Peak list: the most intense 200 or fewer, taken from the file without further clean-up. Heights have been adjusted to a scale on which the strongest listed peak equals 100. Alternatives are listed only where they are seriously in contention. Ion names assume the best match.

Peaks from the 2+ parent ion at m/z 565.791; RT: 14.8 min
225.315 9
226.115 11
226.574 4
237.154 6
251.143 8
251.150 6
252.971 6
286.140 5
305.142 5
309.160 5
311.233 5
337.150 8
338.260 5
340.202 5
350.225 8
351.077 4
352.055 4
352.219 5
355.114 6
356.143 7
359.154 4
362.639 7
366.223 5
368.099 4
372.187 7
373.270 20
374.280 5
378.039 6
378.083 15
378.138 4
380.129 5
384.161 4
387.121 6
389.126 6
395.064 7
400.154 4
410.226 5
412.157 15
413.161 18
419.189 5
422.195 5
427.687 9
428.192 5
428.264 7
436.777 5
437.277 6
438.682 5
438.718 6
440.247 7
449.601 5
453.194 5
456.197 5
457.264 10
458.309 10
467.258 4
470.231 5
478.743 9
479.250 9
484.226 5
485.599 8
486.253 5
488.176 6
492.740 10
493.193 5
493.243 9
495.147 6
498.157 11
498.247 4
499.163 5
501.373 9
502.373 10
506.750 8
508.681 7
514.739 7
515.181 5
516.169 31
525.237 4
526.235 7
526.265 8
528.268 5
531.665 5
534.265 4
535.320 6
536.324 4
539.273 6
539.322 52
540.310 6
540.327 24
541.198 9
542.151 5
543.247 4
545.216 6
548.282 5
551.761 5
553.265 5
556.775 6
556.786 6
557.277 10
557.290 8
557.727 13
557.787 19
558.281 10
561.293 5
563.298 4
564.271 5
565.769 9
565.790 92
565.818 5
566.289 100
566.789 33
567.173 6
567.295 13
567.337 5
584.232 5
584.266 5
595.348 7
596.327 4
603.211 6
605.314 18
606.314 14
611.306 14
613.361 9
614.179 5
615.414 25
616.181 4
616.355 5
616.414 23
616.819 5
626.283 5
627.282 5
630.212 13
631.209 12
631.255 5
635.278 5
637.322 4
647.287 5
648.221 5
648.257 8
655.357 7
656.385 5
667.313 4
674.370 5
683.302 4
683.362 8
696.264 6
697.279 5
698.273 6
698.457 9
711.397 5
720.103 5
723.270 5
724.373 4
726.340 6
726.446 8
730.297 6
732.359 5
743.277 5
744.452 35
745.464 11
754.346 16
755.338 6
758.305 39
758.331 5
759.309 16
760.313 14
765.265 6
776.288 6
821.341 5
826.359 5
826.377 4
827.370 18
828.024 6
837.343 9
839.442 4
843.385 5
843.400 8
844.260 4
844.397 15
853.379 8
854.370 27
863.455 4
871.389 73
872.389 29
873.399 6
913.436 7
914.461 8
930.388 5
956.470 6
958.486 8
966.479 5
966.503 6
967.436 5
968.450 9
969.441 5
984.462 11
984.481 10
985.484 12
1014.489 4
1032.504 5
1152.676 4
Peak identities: 501.373 y4, 615.414 y5, 744.452 y6, 436.777 y7(2+), 516.169 b4, 630.212 b5, 758.305 b6, 871.389 b7, 984.481 b8, 492.740 b8(2+), 726.446 y6-H2O, 428.264 y7-NH3(2+), 498.157 b4-H2O, 853.379 b7-H2O, 854.370 b7-NH3, 427.687 b7-NH3(2+), 967.436 b8-NH3, 484.226 b8-NH3(2+), 488.176 a4, 843.400 a7, 556.786 precursor-H2O(2+), 557.277 precursor-NH3(2+), 565.790 precursor(2+), 372.187 internal-KEN, 428.192 b7-NH3(2+) 13C, 493.243 b8(2+) 13C, 499.163 b4-H2O 13C, 557.290 precursor-H2O(2+) 13C, 566.289 precursor(2+) 13C, 566.789 precursor(2+) 13C2, 567.295 precursor(2+) 13C3, 759.309 b6 13C, 760.313 b6 13C2, 872.389 b7 13C, 873.399 b7 13C2, 985.484 b8 13C
Top candidate: C[+39.9949]DKENKILK (prob. 70%)
Measured neutral mass: 1129.567 Da

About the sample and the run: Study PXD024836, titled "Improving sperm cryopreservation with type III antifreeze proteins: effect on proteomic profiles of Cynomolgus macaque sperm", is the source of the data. Conditions of this sample: organism: Macaca fascicularis; material: sperm. The peptides come from proteins digested with trypsin. Mass spectrometer: timsTOF Pro.